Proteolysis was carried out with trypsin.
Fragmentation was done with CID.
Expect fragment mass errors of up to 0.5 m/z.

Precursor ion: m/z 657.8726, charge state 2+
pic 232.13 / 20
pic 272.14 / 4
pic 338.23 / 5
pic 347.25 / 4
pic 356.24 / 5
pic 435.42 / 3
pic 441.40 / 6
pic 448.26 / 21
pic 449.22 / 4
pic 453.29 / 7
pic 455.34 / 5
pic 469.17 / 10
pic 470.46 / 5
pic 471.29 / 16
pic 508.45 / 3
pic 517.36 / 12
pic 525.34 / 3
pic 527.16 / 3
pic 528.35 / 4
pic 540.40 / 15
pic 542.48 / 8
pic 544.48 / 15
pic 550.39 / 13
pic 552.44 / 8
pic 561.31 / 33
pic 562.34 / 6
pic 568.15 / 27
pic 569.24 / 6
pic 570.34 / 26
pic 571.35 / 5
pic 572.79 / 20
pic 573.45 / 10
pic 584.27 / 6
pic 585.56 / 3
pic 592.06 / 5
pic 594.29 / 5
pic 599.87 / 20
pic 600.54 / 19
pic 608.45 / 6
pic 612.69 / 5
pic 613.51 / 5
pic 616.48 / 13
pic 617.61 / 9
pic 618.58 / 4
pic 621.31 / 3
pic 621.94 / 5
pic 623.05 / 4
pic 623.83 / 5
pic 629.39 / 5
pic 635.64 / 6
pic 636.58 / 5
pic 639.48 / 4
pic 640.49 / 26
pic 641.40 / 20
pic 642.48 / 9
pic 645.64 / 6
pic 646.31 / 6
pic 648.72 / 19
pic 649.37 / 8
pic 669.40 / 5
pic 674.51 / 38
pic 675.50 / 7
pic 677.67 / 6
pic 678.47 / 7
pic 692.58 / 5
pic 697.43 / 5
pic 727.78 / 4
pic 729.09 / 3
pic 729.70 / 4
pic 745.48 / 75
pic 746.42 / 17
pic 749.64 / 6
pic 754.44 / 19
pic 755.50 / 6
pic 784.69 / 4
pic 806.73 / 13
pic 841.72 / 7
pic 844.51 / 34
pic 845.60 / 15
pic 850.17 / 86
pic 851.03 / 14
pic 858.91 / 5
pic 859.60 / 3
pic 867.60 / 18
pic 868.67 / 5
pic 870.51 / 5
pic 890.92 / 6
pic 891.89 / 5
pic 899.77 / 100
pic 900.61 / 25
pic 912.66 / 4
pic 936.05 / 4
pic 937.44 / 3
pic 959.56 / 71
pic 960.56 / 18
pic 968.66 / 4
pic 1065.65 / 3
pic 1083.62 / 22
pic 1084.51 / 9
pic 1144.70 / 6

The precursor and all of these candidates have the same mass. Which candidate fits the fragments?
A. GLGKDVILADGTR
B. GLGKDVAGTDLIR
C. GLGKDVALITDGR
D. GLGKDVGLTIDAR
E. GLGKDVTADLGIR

C, peptide GLGKDVALITDGR. How many b and y ions match? 12 for A, 13 for B, 21 for C, 11 for D and 11 for E.

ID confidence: 99%
Fragment ions: 232.13 = y(2) | 347.25 = y(3) | 448.26 = y(4) | 561.31 = y(5) | 674.51 = y(6) | 745.48 = y(7) | 844.51 = y(8) | 959.56 = y(9) | 544.48 = y(10)++ | 1144.70 = y(11) | 572.79 = y(11)++ | 356.24 = b(4) | 471.29 = b(5) | 570.34 = b(6) | 641.40 = b(7) | 754.44 = b(8) | 867.60 = b(9) | 968.66 = b(10) | 1083.62 = b(11) | 338.23 = b(4)-H2O | 453.29 = b(5)-H2O | 1065.65 = b(11)-H2O | 648.72 = p-H2O++ | 449.22 = y(4) isotope | 562.34 = y(5) isotope | 571.35 = b(6) isotope | 642.48 = b(7) isotope | 675.50 = y(6) isotope | 746.42 = y(7) isotope | 755.50 = b(8) isotope | 845.60 = y(8) isotope | 868.67 = b(9) isotope | 960.56 = y(9) isotope | 1084.51 = b(11) isotope